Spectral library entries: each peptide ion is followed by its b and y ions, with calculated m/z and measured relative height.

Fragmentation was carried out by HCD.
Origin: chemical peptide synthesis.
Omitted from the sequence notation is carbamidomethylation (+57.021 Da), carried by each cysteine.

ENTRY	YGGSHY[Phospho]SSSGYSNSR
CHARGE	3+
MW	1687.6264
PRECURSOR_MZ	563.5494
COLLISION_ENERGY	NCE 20
      m/z       int assignment
=============================
  221.092       150        b2
  232.117        30    y4(2+)
  262.151        20        y2
  313.648       240    y5(2+)
  342.159       130    y6(2+)
  376.194       170        y3
  385.675       220    y7(2+)
  416.637        90    b7(2+)
  429.191        30    y8(2+)
  460.153       170    b8(2+)
  463.226       999        y4
  503.669       190    b9(2+)
  532.180       190   b10(2+)
  613.711       270   b11(2+)
  626.289       440        y5
  657.227        80   b12(2+)
  683.311       629        y6
  706.267        70   y12(2+)
  734.778       330   y13(2+)
  763.289       749   y14(2+)
  770.343       220        y7
  832.266        70        b7
  857.375        30        y8
  919.298       140        b8
 1006.330       100        b9
 1063.352       300       b10
$$$$

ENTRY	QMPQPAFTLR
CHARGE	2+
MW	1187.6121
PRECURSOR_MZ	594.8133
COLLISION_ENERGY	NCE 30
      m/z       int assignment
=============================
  175.119        40        y1
  260.106       110        b2
  288.203        20        y2
  352.708        50    y6(2+)
  357.159        40        b3
  389.251        30        y3
  465.264       320    y8(2+)
  530.784        20    y9(2+)
  536.319        30        y4
  607.356        20        y5
  704.409       909        y6
  832.468        70        y7
  929.520       999        y8
$$$$

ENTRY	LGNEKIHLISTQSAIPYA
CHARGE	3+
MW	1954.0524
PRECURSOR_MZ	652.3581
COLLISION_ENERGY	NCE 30
      m/z       int assignment
=============================
  171.113        20        b2
  253.118       230        y2
  285.156        30        b3
  350.171       999        y3
  414.198        30        b4
  453.264        20    b8(2+)
  463.255        20        y4
  509.806        20    b9(2+)
  542.293        20        b5
  553.322        20   b10(2+)
  603.846        20   b11(2+)
  655.377        30        b6
  667.875        70   b12(2+)
  711.391        90   b13(2+)
  746.910       220   b14(2+)
  792.436        30        b7
  803.452        70   b15(2+)
  905.520        40        b8
 1018.604        50        b9
 1105.636        10       b10
$$$$

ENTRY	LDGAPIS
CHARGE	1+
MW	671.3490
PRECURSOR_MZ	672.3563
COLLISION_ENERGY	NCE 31
      m/z       int assignment
=============================
  219.134        10        y2
  229.118        10        b2
  286.140        80        b3
  316.187       999        y3
  357.177       100        b4
  387.224        30        y4
  444.245        10        y5
  454.230        90        b5
  567.314       110        b6
$$$$

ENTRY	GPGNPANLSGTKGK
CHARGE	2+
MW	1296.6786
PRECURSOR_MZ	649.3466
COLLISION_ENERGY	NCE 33
      m/z       int assignment
=============================
  147.113        50        y1
  155.081       190        b2
  204.134       120        y2
  212.103        90        b3
  326.146       430        b4
  332.229        60        y3
  423.199        10        b5
  433.277        30        y4
  438.251        10    y9(2+)
  486.777       220   y10(2+)
  490.298        90        y5
  494.236        30        b6
  543.799        50   y11(2+)
  577.330       190        y6
  608.279        30        b7
  620.836        80   y13(2+)
  690.414       110        y7
  721.363        20        b8
  804.457       130        y8
  865.416        30       b10
  875.495       120        y9
  966.464        20       b11
  972.547       999       y10
 1086.590        30       y11
 1143.612       120       y12
$$$$

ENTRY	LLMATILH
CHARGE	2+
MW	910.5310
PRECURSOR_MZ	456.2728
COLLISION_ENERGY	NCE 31
      m/z       int assignment
=============================
  156.077       999        y1
  227.175       579        b2
  269.161       809        y2
  343.189        20    y6(2+)
  358.216        40        b3
  382.245       140        y3
  483.293       230        y4
  530.301       120        b5
  554.330       390        y5
  685.370       709        y6
  798.454       140        y7
$$$$

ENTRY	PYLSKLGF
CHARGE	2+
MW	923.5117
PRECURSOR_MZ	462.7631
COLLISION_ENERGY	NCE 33
      m/z       int assignment
=============================
  166.086       410        y1
  223.108       270        y2
  261.123       999        b2
  336.192       120        y3
  374.207       150        b3
  461.239        40        b4
  464.287       430        y4
  551.319       789        y5
  589.334        90        b5
  664.403       959        y6
  702.419        60        b6
  827.466       639        y7
$$$$

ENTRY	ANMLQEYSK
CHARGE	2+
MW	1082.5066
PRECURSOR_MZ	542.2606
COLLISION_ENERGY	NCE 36
      m/z       int assignment
=============================
  147.113       220        y1
  186.087       999        b2
  234.145       340        y2
  317.128       190        b3
  397.208       450        y3
  526.251       300        y4
  654.309       440        y5
  767.393       529        y6
  898.434       340        y7
 1012.477        20        y8
$$$$

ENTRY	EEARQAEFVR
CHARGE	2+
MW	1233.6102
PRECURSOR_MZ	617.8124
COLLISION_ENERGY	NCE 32
      m/z       int assignment
=============================
  175.119       320        y1
  259.092        60        b2
  274.187        40        y2
  407.688        10    b7(2+)
  421.256       170        y3
  453.251        20    y7(2+)
  481.222        20    b8(2+)
  486.231        60        b4
  488.770       999    y8(2+)
  550.298        60        y4
  553.291       250    y9(2+)
  614.289        20        b5
  621.336       130        y5
  685.326        30        b6
  749.394       150        y6
  814.369       180        b7
  961.437       120        b8
 1060.506       110        b9
$$$$

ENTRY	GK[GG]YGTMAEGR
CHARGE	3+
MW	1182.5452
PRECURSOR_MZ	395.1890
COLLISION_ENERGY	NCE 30
      m/z       int assignment
=============================
  175.119       100        y1
  216.614        20    y4(2+)
  232.140       390        y2
  300.167        60        b2
  361.183       490        y3
  432.220       999        y4
  463.230        40        b3
  520.251        30        b4
  563.261       290        y5
  621.299       100        b5
  664.308        60        y6
  721.330        60        y7
  752.340        40        b6
  884.393        30        y8
$$$$

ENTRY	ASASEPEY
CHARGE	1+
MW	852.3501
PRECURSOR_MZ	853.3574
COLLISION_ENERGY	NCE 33
      m/z       int assignment
=============================
  159.076        60        b2
  311.124       100        y2
  317.146        30        b4
  408.177       999        y3
  446.188        20        b5
  537.219        10        y4
$$$$

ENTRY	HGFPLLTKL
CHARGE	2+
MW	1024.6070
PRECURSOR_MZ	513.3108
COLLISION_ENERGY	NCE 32
      m/z       int assignment
=============================
  132.102       257        y1
  195.088       571        b2
  260.197       728        y2
  342.156       999        b3
  361.245       300        y3
  383.716        57    b7(2+)
  439.209        71        b4
  474.329       100        y4
  552.293       771        b5
  587.413        57        y5
  665.377       999        b6
  684.465       271        y6
  766.425       542        b7
  831.534       128        y7
  888.555       285        y8
  894.520        57        b8
$$$$

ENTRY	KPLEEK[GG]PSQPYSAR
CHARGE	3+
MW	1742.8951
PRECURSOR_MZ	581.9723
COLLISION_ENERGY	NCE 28
      m/z       int assignment
=============================
  175.119        30        y1
  226.155        20        b2
  297.156       180    y5(2+)
  333.188        50        y3
  339.239        30        b3
  420.235        60    b6(2+)
  453.227        70    y8(2+)
  468.282        30        b4
  468.761        40    b7(2+)
  496.251        80        y4
  512.277        80    b8(2+)
  574.296        20    y9(2+)
  576.306       330    b9(2+)
  593.304       999        y5
  597.324        70        b5
  703.339        10   y11(2+)
  706.364        30   b11(2+)
  721.363        80        y6
  759.881        20   y12(2+)
  808.395       140        y7
  839.462       140        b6
  905.448       130        y8
 1023.547        30        b8
 1151.605        60        b9
$$$$

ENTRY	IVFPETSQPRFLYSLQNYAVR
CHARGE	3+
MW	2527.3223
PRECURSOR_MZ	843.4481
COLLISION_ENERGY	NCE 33
      m/z       int assignment
=============================
  175.119        80        y1
  213.160       430        b2
  345.224        20        y3
  360.228        20        b3
  508.288        20        y4
  622.331        50        y5
  750.389        60        y6
  813.941       130   y13(2+)
  863.473        20        y7
  877.970        30   y14(2+)
  921.487       100   y15(2+)
  950.505        60        y8
  972.010       340   y16(2+)
 1036.532       280   y17(2+)
 1085.058       999   y18(2+)
 1113.569        30        y9
 1158.592       390   y19(2+)
 1208.126        50   y20(2+)
 1226.653        10       y10
 1373.721        20       y11
$$$$